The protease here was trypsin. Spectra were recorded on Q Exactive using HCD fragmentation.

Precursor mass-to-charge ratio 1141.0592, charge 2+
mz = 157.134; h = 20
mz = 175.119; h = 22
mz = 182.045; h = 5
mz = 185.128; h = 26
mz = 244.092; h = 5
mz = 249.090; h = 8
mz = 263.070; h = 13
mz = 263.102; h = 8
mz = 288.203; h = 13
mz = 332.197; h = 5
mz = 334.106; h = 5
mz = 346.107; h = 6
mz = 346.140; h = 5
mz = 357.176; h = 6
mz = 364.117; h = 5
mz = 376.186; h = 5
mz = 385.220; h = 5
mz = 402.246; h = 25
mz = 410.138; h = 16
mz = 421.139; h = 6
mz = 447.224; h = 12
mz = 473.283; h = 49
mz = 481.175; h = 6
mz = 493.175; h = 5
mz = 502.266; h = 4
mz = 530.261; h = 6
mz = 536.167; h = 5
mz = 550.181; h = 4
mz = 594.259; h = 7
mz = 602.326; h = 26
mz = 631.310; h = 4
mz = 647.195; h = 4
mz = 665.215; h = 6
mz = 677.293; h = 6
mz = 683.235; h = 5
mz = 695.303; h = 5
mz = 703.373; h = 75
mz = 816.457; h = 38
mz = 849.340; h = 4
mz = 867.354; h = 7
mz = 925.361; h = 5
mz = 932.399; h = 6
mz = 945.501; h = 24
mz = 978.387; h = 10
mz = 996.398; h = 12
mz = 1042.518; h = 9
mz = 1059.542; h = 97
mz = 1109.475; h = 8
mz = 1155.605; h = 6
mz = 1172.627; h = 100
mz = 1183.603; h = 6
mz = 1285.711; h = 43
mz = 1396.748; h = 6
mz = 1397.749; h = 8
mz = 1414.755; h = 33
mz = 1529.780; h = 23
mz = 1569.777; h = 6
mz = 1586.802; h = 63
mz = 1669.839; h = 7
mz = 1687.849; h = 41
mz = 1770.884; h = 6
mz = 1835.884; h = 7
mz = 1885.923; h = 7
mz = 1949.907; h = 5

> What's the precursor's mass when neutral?
2280.104 Da, which is the difference m/z − 1.00728 multiplied by 2.

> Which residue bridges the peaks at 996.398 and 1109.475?
Peak-to-peak difference 113.077; matches leucine or isoleucine (L/I), residue mass 113.084.

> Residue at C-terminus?
Arginine, written R.

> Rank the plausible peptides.
- ALFDM(ox)TGDEIINEITEANLR, probability 99%

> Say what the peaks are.
157.134 is a2 | 175.119 is y1 | 185.128 is b2 | 244.092 is internal-NE | 249.090 is internal-M(ox)T | 263.070 is internal-DM(ox) | 263.102 is internal-FD | 288.203 is y2 | 332.197 is b3 | 346.107 is internal-DM(ox)T-H2O | 357.176 is internal-INE | 364.117 is internal-DM(ox)T | 376.186 is internal-LFD | 385.220 is y3-NH3 | 402.246 is y3 | 410.138 is internal-FDM(ox) | 421.139 is internal-DM(ox)TG | 447.224 is b4 | 473.283 is y4 | 530.261 is b5-CH4SO | 594.259 is b5 | 602.326 is y5 | 631.310 is b6-CH4SO | 677.293 is b6-H2O | 695.303 is b6 | 703.373 is y6 | 816.457 is y7 | 849.340 is b8-H2O | 867.354 is b8 | 932.399 is b9-CH4SO | 945.501 is y8 | 978.387 is b9-H2O | 996.398 is b9 | 1042.518 is y9-NH3 | 1059.542 is y9 | 1109.475 is b10 | 1155.605 is y10-NH3 | 1172.627 is y10 | 1285.711 is y11 | 1396.748 is y12-H2O | 1397.749 is y12-H2O 13C | 1414.755 is y12 | 1529.780 is y13 | 1569.777 is y14-NH3 | 1586.802 is y14 | 1669.839 is y15-H2O | 1687.849 is y15 | 1770.884 is y16-CH4SO | 1885.923 is y17-CH4SO | 1949.907 is y17

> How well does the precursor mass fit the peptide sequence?
The error is +4.1 ppm, given a calculated m/z of 1141.0545.